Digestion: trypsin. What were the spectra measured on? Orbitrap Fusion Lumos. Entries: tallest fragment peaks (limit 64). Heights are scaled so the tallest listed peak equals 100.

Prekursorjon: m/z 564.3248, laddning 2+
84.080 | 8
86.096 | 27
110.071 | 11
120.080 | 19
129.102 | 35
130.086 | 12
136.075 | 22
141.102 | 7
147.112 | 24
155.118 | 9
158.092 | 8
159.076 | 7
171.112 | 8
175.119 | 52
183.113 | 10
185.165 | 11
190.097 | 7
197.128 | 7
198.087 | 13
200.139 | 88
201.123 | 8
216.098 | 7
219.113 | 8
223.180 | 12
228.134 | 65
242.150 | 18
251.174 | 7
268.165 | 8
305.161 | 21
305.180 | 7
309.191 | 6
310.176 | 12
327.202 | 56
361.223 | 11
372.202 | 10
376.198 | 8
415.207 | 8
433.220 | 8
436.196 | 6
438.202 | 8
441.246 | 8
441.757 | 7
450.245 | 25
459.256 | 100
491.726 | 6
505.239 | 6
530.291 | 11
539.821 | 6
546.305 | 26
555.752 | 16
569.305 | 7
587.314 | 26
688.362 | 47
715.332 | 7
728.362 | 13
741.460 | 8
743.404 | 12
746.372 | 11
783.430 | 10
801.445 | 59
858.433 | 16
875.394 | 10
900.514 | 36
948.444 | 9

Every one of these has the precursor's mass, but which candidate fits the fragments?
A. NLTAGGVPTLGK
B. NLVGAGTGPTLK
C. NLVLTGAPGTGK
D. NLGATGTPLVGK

Best fit: C

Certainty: very high
Peaks accounted for:
immonium K-NH3 84.080
immonium L/I 86.096
y(1)-H2O+ 129.102
y(1)-NH3+ 130.086
y(1)+ 147.112
int TG 159.076
int GTG-H2O 198.087
a(2)+ 200.139
int GTG 216.098
b(2)+ 228.134
y(3)+ 305.180
b(3)-H2O+ 309.191
b(3)-NH3+ 310.176
b(3)+ 327.202
y(5)-H2O+ 441.246
y(10)-H2O++ 441.757
y(5)+ 459.256
y(6)+ 530.291
y(7)-H2O+ 569.305
y(7)+ 587.314
y(8)+ 688.362
y(9)-H2O+ 783.430
y(9)+ 801.445
y(10)+ 900.514